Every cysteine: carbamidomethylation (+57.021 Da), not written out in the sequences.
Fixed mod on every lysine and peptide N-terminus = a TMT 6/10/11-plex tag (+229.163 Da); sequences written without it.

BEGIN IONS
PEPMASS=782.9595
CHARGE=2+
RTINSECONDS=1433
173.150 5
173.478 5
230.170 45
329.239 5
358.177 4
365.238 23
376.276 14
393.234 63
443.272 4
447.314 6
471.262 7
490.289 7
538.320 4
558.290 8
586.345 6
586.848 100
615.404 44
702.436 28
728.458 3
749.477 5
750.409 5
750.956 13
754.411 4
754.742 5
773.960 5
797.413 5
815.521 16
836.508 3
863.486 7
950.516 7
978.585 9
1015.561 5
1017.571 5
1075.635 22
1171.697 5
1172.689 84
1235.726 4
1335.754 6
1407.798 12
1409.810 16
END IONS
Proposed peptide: YPPYLSPAAK (prob. 99%)
Monoisotopic mass: 1563.9067 Da
Mass error: -1.4 ppm
Explained intensity: 82%
Bond coverage: 8 of 9
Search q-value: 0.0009
Order not shown by the fragments: P7-A8
Fragment assignments:
y9^2: 586.848
y9: 1172.689
b1: 393.234
whole tag: 230.170
y4: 615.404
y5: 702.436
a1: 365.238
y8: 1075.635
y6: 815.521
y1: 376.276
y7: 978.585
int. PPYLS: 558.290
b6: 950.516
b2: 490.289
int. PPYL: 471.262
b5: 863.486
y2: 447.314
prec-H2O^2: 773.960
b4: 750.409
y8^2: 538.320
int. PPY: 358.177

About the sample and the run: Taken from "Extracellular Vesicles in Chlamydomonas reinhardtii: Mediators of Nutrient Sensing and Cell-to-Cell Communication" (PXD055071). Organism(s): Chlamydomonas reinhardtii. The sample: material: extracellular vesicles from culture medium. Proteolytic enzyme: trypsin. Setup: Orbitrap Fusion, HCD.